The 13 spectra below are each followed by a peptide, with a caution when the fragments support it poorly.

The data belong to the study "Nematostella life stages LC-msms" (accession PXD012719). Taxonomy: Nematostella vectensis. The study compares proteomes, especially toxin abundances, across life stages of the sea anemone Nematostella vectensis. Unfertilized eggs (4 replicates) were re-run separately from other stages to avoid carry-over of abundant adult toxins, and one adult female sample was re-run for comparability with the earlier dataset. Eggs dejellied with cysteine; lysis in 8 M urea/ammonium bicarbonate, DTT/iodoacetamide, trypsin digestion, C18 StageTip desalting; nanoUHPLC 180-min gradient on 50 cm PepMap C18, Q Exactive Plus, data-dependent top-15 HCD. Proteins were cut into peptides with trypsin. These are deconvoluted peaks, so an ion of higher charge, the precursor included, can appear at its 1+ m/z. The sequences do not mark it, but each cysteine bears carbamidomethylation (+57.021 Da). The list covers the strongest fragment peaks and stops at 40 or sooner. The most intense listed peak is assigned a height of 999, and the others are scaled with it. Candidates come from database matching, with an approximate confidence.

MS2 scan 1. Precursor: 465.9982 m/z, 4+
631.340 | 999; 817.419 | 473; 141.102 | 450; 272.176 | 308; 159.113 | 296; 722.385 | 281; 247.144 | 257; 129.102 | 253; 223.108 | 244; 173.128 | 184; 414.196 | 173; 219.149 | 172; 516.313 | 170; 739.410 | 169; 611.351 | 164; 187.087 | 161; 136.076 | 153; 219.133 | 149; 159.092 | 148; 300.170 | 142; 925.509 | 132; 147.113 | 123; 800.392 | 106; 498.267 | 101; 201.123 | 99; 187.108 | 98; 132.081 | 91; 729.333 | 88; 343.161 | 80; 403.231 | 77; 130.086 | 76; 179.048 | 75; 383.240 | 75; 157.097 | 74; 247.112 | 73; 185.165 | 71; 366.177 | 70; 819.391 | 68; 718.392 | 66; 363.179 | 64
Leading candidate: SYKIEDTVSVQLDHVK (prob. 90%)
Explained intensity: 31%
Protein's organism: Nematostella vectensis
Interpreted peaks: 129.102 = y1-H2O, 130.086 = y1-NH3, 136.076 = Y immonium, 147.113 = y1, 223.108 = a2, 247.144 = y6(3+), 366.177 = int(LDH), 383.240 = y3, 498.267 = y4, 611.351 = y5, 722.385 = y6-NH3, 739.410 = y6, 819.391 = b7-H2O, 925.509 = y8

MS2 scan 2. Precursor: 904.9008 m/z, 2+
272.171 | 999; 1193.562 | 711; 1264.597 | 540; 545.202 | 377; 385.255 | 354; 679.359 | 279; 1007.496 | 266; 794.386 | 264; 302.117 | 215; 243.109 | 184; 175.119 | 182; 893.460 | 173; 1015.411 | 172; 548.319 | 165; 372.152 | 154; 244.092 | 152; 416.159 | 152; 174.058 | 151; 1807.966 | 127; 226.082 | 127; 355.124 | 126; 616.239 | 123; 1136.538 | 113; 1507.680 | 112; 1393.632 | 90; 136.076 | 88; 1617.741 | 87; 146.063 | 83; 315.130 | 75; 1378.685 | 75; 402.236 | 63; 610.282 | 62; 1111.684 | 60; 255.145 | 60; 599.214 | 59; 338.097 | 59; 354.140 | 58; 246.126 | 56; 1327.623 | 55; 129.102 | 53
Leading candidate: [Acetyl]-MQNEAGENVDMYIPR (prob. 99%)
Explained intensity: 90%
Protein's organism: Nematostella vectensis
Interpreted peaks: 136.076 = Y immonium, 146.063 = a1, 174.058 = b1, 175.119 = y1, 226.082 = int(NE-H2O), 243.109 = int(QN), 244.092 = int(NE), 255.145 = y2-NH3, 272.171 = y2, 302.117 = b2, 315.130 = int(NEA), 354.140 = int(QNE-H2O), 372.152 = int(QNE), 385.255 = y3, 416.159 = b3, 545.202 = b4, 548.319 = y4, 599.214 = b5-NH3, 616.239 = b5, 679.359 = y5, 794.386 = y6, 893.460 = y7, 1007.496 = y8, 1015.411 = b9, 1136.538 = y9, 1193.562 = y10, 1264.597 = y11, 1393.632 = y12, 1507.680 = y13, 1617.741 = y14-H2O

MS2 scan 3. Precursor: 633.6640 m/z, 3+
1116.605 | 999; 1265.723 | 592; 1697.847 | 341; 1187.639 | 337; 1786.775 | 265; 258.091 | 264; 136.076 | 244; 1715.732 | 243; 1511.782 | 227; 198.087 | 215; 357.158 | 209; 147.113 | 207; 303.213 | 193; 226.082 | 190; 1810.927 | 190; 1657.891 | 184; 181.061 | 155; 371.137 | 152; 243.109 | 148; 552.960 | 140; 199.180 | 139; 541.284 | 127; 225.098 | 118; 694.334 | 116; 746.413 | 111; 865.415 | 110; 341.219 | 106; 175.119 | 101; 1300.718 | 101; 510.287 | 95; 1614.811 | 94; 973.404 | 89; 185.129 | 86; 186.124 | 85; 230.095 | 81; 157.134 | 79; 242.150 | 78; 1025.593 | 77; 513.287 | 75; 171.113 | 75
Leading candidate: QNPCVLAPTTAHVSLYK (prob. 90%)
Explained intensity: 41%
Interpreted peaks: 136.076 = Y immonium, 147.113 = y1, 225.098 = b2-H2O, 226.082 = b2-NH3, 243.109 = b2, 357.158 = int(PCV), 510.287 = y4, 552.960 = y15(3+), 694.334 = b6-H2O, 746.413 = y6, 1116.605 = y10, 1187.639 = y11, 1300.718 = y12

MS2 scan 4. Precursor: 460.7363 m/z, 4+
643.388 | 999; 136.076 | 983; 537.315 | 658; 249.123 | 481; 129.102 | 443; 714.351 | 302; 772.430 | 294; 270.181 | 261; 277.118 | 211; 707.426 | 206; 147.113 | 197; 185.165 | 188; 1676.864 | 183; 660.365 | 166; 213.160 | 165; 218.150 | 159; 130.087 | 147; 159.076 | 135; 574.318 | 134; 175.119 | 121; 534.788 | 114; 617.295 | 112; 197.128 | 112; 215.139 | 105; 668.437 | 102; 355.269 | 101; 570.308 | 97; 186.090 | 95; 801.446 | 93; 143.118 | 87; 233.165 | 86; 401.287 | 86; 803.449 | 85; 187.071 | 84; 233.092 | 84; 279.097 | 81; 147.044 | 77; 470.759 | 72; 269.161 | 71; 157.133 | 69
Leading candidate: YDANKDGKFNLNELAK (prob. 90%)
Explained intensity: 29%
Protein's organism: Nematostella vectensis
Interpreted peaks: 129.102 = y1-H2O, 130.087 = y1-NH3, 136.076 = Y immonium, 147.113 = y1, 218.150 = y2, 279.097 = b2, 574.318 = y5, 801.446 = y7, 1676.864 = y15

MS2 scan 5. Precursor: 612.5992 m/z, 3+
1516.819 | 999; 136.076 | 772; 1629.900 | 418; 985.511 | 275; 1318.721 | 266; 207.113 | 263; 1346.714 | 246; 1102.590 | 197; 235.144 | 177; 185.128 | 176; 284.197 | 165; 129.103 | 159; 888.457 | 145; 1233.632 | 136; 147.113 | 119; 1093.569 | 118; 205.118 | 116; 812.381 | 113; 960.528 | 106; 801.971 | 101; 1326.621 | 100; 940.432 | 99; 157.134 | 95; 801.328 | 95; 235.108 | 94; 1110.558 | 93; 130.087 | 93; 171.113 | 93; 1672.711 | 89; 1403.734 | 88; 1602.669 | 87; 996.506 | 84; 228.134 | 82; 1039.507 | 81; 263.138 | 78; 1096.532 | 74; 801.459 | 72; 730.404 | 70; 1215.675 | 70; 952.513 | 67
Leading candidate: YADCTEDEGMKELFK (prob. 90%)
Explained intensity: 26%
Protein's organism: Nematostella vectensis
Interpreted peaks: 129.103 = y1-H2O, 130.087 = y1-NH3, 136.076 = Y immonium, 147.113 = y1, 207.113 = a2, 235.108 = b2, 1096.532 = y9, 1326.621 = y11, 1672.711 = y14

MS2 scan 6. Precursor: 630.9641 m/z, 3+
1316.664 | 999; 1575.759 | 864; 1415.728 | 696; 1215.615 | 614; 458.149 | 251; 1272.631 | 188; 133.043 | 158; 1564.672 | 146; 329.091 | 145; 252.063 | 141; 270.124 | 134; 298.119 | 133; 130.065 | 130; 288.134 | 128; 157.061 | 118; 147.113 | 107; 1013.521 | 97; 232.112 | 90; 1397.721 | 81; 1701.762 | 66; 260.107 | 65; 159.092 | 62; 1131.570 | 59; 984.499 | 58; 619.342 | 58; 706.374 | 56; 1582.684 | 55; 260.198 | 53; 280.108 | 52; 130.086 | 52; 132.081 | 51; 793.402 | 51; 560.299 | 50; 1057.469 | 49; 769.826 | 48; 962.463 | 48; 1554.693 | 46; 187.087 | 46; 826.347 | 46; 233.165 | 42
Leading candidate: EWCVTPRPTSCEQLK (prob. 99%)
Explained intensity: 69%
Protein's organism: Nematostella vectensis
Interpreted peaks: 130.086 = y1-NH3, 133.043 = C(cam) immonium, 147.113 = y1, 159.092 = W immonium, 232.112 = int(CV-CO), 260.107 = int(CV), 260.198 = y2, 288.134 = a2, 298.119 = b2-H2O, 458.149 = b3-H2O, 962.463 = y8, 1215.615 = y10, 1316.664 = y11, 1397.721 = y12-H2O, 1415.728 = y12, 1575.759 = y13

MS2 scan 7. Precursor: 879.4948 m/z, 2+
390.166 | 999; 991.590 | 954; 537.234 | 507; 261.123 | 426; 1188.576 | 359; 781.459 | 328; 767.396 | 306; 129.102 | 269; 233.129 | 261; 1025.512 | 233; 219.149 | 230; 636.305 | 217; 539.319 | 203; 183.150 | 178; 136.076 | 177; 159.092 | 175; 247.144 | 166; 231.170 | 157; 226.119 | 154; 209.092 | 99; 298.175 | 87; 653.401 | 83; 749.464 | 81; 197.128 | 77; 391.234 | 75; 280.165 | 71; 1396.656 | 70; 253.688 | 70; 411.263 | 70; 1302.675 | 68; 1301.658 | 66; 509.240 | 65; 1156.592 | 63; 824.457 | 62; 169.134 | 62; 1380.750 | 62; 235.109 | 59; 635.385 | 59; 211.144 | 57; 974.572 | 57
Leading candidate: NKPVTLQPIPYEFVI (prob. 90%)
Explained intensity: 60%
Protein's organism: Nematostella vectensis
Interpreted peaks: 136.076 = Y immonium, 226.119 = b2-NH3, 231.170 = y2, 280.165 = int(PVT-H2O), 298.175 = int(PVT), 390.166 = int(PYE), 391.234 = b7(2+), 411.263 = int(PVTL), 537.234 = int(PYEF), 539.319 = int(PVTLQ), 635.385 = b6-H2O, 636.305 = int(PYEFV), 653.401 = b6, 767.396 = y6, 781.459 = b7, 974.572 = b9-NH3, 991.590 = b9, 1302.675 = y11-NH3, 1380.750 = b12

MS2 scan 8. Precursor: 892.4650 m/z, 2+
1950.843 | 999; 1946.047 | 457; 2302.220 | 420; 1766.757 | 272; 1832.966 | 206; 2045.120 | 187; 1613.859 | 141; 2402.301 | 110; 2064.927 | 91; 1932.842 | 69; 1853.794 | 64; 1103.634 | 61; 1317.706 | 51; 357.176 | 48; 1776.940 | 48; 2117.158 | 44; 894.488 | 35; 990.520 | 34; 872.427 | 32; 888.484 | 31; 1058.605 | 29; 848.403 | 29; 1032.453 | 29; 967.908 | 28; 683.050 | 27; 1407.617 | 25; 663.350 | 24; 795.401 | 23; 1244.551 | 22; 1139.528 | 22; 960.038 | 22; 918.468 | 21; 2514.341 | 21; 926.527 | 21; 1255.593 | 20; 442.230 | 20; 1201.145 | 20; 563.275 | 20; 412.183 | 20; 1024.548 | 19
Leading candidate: GNPAQDVIDLVVTATDR (prob. 60%)
Interpreted peaks: 563.275 = y5, 795.401 = b8

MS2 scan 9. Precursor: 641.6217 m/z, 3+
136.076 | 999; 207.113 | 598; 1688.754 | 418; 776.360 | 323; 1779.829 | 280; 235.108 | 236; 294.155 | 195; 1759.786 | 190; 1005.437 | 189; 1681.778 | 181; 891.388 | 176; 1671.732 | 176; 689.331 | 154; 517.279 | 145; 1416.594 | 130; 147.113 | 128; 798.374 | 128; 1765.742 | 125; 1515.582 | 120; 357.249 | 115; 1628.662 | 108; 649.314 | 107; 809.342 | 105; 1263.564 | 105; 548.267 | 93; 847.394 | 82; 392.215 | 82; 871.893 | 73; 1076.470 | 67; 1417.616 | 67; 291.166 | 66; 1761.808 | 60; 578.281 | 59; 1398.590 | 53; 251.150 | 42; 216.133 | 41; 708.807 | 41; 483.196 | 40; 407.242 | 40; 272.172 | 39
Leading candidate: YAGSKPNEANDSGDCPIK (prob. 99%)
Explained intensity: 68%
Protein's organism: Nematostella vectensis
Interpreted peaks: 136.076 = Y immonium, 147.113 = y1, 207.113 = a2, 216.133 = int(SK), 235.108 = b2, 357.249 = y3, 517.279 = y4, 689.331 = y6, 708.807 = y13(2+), 776.360 = y7, 847.394 = b8, 871.893 = y17-NH3(2+), 891.388 = y8, 1005.437 = y9, 1076.470 = y10, 1398.590 = y13-H2O, 1416.594 = y13, 1671.732 = y16-NH3, 1688.754 = y16, 1759.786 = y17

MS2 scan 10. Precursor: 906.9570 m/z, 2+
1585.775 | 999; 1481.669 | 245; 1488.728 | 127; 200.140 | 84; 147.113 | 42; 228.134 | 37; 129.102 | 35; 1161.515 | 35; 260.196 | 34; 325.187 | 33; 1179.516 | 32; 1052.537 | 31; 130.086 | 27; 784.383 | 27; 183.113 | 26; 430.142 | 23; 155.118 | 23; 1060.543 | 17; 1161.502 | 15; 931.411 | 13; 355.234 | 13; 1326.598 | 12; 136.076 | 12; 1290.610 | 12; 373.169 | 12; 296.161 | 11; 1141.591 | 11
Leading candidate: NLPPTTEEEFFTFLK (prob. 90%)
Explained intensity: 75%
Protein's organism: Nematostella vectensis
Interpreted peaks: 129.102 = y1-H2O, 130.086 = y1-NH3, 147.113 = y1, 200.140 = a2, 228.134 = b2, 260.196 = y2, 296.161 = int(PPT), 325.187 = b3, 784.383 = y13-H2O(2+), 1060.543 = y8, 1290.610 = y10, 1488.728 = y12, 1585.775 = y13

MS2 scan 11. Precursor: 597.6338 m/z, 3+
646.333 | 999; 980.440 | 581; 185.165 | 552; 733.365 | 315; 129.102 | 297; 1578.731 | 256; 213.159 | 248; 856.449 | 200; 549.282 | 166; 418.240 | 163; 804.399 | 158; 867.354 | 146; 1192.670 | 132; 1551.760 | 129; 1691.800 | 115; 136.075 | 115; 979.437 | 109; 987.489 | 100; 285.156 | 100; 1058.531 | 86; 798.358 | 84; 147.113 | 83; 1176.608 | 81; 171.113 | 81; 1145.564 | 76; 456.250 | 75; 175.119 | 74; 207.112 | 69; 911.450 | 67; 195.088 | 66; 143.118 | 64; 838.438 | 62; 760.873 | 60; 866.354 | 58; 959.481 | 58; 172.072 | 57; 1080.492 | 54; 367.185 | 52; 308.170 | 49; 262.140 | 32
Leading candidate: VLSREPSSMASPMSVGR (prob. 99%)
Explained intensity: 58%
Protein's organism: Nematostella vectensis
Interpreted peaks: 175.119 = y1, 185.165 = a2, 213.159 = b2, 367.185 = y7(2+), 418.240 = y4, 549.282 = y5, 646.333 = y6, 733.365 = y7, 804.399 = y8, 838.438 = b8-H2O, 856.449 = b8, 987.489 = b9, 1058.531 = b10, 1145.564 = b11, 1578.731 = y15, 1691.800 = y16

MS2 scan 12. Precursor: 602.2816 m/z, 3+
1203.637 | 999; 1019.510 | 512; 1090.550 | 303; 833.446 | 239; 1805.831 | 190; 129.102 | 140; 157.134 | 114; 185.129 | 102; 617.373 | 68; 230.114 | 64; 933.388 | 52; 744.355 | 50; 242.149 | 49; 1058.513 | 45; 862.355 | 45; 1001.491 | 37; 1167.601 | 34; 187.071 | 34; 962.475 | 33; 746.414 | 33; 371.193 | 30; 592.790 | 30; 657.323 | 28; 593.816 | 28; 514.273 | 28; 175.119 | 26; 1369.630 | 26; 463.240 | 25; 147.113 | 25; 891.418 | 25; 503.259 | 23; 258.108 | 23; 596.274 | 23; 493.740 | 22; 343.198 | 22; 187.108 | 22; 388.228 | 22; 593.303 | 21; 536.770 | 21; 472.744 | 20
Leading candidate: RELEESKADEDDAAAR (prob. 90%)
Explained intensity: 9%
Protein's organism: Nematostella vectensis
Interpreted peaks: 175.119 = y1, 388.228 = y4, 463.240 = b8-H2O(2+), 503.259 = y5, 596.274 = prec-H2O(3+), 657.323 = b5, 744.355 = b6, 862.355 = y8, 933.388 = y9, 1058.513 = b9

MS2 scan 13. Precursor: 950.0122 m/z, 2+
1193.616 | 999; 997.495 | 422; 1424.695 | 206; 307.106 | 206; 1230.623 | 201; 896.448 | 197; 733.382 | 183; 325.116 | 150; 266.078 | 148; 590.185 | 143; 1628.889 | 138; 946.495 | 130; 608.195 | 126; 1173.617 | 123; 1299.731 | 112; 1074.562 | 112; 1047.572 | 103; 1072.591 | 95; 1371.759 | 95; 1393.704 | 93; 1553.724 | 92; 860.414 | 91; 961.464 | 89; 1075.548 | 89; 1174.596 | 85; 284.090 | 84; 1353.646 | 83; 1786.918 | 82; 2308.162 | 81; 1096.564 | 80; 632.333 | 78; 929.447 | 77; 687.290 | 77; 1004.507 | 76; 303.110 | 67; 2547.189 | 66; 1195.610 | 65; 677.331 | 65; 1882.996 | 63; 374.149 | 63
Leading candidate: LQDATANLNQLNLELTK (prob. 60%)
Interpreted peaks: 1072.591 = y9, 1299.731 = y11